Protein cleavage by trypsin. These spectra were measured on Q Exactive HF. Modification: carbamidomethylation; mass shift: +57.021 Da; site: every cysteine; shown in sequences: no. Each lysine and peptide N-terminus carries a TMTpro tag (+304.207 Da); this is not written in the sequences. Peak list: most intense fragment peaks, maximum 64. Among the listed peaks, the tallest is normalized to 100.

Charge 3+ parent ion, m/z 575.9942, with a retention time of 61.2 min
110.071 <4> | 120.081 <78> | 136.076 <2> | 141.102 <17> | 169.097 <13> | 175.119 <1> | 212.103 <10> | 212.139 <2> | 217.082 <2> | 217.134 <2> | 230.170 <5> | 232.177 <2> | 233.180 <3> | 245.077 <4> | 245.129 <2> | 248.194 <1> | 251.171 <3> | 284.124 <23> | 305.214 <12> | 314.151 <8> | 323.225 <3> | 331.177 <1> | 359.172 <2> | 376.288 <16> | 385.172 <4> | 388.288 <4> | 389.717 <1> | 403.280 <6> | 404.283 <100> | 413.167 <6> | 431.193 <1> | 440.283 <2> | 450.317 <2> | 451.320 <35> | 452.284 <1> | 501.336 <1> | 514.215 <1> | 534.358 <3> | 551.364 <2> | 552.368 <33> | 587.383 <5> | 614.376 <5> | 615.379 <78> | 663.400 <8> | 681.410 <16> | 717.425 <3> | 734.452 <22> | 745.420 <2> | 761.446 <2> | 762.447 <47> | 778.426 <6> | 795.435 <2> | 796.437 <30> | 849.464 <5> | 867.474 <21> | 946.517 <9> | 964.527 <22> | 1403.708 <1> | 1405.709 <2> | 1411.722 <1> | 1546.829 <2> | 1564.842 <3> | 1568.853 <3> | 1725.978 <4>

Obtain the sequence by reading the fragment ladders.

Neutral precursor mass: 1724.961 Da, from m/z 575.9942 at charge 3+.

y ions: C-terminus first, starting mass water plus a proton (19.018):
y1 451.320: +432.302 = K(+304.21)
y2 552.368: +101.048 = T
y3 681.410: +129.042 = E
y4 796.437: +115.027 = D
y5 867.474: +71.037 = A
y6 964.527: +97.053 = P
From the end of the y ladder to the whole peptide (MH+): 761.44 = a stretch that the mass alone does not identify

Take a proton (1.007) as the start and read the b series from the N-terminus:
b1 404.283: +403.276 = V with the terminal +304.21
b2 501.336: +97.053 = P
b3 615.379: +114.043 = N
b4 762.447: +147.068 = F

The matching peptide is VPNFPADETK; 1724.959 Da is its calculated mass.

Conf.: near certain
Fragment annotation: 404.283: b1, 120.081: imm. F, 615.379: b3, 762.447: b4, 451.320: y1, 552.368: y2, 796.437: y4, 284.124: int(PAD), 734.452: a4, 964.527: y6, 867.474: y5, 141.102: int(PA-CO), 376.288: a1, 681.410: y3, 169.097: int(PA), 305.214: whole tag, 212.103: int(PN), 946.517: y6-H2O, 663.400: y3-H2O, 413.167: int(PADE), 778.426: y4-H2O, 849.464: y5-H2O, 587.383: a3, 1725.978: precursor, 245.077: int(DE), 534.358: y2-H2O, 359.172: int(PNF), 217.082: int(DE-CO), 745.420: b4-NH3, 217.134: int(FP-CO), 245.129: int(FP), 431.193: int(FPAD), 389.717: y4-H2O 2+, 501.336: b2, 514.215: int(PADET)